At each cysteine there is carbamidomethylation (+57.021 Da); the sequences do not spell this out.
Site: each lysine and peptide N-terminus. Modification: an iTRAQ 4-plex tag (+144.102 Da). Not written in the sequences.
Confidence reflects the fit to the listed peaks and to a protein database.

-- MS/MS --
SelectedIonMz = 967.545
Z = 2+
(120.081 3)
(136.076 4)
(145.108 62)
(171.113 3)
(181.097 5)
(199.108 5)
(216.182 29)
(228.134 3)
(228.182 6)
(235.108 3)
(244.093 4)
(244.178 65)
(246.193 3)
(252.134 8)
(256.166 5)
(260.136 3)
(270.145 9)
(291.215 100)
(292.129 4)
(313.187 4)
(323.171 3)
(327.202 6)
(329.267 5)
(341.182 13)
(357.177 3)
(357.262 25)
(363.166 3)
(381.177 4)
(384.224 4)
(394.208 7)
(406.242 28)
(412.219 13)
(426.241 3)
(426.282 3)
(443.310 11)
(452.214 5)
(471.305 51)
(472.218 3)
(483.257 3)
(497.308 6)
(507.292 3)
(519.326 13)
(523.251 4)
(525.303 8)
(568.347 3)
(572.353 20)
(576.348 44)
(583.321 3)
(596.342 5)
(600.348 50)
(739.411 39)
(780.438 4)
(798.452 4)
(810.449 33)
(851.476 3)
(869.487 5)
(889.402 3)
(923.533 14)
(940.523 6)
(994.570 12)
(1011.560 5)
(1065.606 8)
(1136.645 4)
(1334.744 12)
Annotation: 291.215 is y(1) | 406.242 is y(2) | 519.326 is y(3) | 576.348 is y(4) | 739.411 is y(5) | 810.449 is y(6) | 923.533 is y(7) | 994.570 is y(8) | 1065.606 is y(9) | 1136.645 is y(10) | 1334.744 is y(12) | 244.178 is b(1) | 357.262 is b(2) | 471.305 is b(3) | 600.348 is b(4) | 798.452 is b(6) | 869.487 is b(7) | 940.523 is b(8) | 1011.560 is b(9) | 583.321 is b(4)-NH3 | 780.438 is b(6)-H2O | 851.476 is b(7)-H2O | 216.182 is a(1) | 329.267 is a(2) | 443.310 is a(3) | 572.353 is a(4) | 171.113 is internal GL | 181.097 is internal PT-H2O | 199.108 is internal PT | 228.134 is internal IN | 235.108 is internal AY | 244.093 is internal NE | 252.134 is internal PTA-H2O | 256.166 is internal AAL | 270.145 is internal PTA | 292.129 is internal AYG | 327.202 is internal AAAL | 341.182 is internal PTAA | 357.177 is internal INE | 412.219 is internal PTAAA | 525.303 is internal PTAAAL | 136.076 is imm. Y | 145.108 is cleaved tag
Sequence: VINEPTAAALAYGLDK
Probability: 99%
Alternative assignments: n/a
Elemental formula: C82[13C]6H144N20[15N]2O26; Calculated monoisotopic mass: 1933.0764 Da; From protein: Stress-70 protein, mitochondrial (Hspa9, P38647); Protein positions: 219-234; Species: Mus musculus; Observed mass: 1933.075 Da; Order not fixed by the main ion series: P5-T6

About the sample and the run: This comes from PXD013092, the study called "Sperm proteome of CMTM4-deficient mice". This one is from Mus musculus. Sample details: material: sperm; itraq mix: Cmtm4 knockout and wild type. Proteins were subjected to digestion with trypsin. The instrument in this experiment was Q Exactive.